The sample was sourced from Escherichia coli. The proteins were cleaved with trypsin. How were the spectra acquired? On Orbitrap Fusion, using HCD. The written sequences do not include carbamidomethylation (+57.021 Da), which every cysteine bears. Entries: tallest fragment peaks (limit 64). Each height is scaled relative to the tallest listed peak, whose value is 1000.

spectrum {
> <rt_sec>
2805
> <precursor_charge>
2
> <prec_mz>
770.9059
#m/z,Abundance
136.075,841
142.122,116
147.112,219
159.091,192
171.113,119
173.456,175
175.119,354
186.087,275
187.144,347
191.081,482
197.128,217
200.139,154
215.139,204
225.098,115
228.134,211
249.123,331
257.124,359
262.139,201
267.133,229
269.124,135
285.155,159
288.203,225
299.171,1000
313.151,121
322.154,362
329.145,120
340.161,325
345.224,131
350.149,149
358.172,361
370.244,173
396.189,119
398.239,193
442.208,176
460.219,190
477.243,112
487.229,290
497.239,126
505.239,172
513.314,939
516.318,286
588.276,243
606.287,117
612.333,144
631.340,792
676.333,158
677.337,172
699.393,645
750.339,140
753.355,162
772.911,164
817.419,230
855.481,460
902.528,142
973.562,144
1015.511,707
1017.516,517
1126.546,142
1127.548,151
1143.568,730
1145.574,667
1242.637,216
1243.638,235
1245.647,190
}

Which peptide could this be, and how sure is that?
IGQVQCGVWPAAVR (near certain, 99%)

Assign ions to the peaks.
175.119 [y1], 345.224 [y3], 513.314 [y5], 699.393 [y6], 855.481 [y8], 1015.511 [y9], 1143.568 [y10], 1242.637 [y11], 171.113 [b2], 299.171 [b3], 398.239 [b4], 1126.546 [y10-17], 677.337 [y12-17^2+], 370.244 [a4], 285.155 [int. GQV], 159.091 [immonium W], 1127.548 [y10-17 13C], 1243.638 [y11 13C]

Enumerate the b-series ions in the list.
b2, b3 and b4.

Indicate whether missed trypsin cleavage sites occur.
No.